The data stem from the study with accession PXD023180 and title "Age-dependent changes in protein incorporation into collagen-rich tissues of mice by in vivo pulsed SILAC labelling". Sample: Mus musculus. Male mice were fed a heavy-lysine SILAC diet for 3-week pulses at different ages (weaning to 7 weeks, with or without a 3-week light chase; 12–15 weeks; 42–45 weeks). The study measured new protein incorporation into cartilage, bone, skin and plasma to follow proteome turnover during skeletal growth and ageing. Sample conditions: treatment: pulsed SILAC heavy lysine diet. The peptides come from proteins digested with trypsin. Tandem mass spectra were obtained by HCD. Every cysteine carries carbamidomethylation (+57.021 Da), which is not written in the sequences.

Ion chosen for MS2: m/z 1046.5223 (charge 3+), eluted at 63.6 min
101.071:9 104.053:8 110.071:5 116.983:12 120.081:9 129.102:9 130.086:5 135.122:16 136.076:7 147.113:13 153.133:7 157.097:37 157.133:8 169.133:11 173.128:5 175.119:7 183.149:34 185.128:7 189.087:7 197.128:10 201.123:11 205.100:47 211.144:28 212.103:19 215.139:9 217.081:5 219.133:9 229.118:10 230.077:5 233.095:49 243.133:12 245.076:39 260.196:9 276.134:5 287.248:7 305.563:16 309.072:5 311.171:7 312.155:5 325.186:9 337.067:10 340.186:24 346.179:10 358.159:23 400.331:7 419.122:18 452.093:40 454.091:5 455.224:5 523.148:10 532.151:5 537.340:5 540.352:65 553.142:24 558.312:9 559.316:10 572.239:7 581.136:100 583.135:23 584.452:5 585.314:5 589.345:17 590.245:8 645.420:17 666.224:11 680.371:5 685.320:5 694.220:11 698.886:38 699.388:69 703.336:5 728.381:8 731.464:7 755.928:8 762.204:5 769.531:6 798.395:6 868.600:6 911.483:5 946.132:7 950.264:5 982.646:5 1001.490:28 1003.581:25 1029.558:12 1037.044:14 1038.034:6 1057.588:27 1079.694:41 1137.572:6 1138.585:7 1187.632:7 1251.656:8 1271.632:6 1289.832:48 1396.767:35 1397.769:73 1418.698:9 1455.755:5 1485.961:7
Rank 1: TMLEDLGMDDEGDDDPVPLPNVNAAILK(+6)K(+6), very strong, 99%
Modified residues: a heavy SILAC label on K28 and a heavy SILAC label on K29 | Calculated mass: 3136.5347 Da | Precursor mass error: +3.3 ppm | Intensity explained: 28% | Bonds covered: 14 of 28 | From protein: S-phase kinase-associated protein 1 (Skp1, Q9WTX5) | Location: 29-57 | Protein's organism: Mus musculus | Measured neutral mass: 3136.545 Da
Matched peaks: 540.352 -> y10²⁺ | 233.095 -> b2 | 1289.832 -> y12 | 205.100 -> a2 | 1079.694 -> y10 | 358.159 -> internal LED | 419.122 -> internal GMDD | 645.420 -> y12²⁺ | 135.122 -> y1-H2O | 346.179 -> b3 | 325.186 -> internal LPN | 104.053 -> imm(M) | 590.245 -> b5 | 287.248 -> y2 | 572.239 -> b5-H2O | 1485.961 -> y14 | 153.133 -> y1 | 311.171 -> internal PNV | 400.331 -> y3 | 769.531 -> y7 | 868.600 -> y8 | 685.320 -> b6-H2O | 584.452 -> y5 | 982.646 -> y9 | 312.155 -> internal DPV | 703.336 -> b6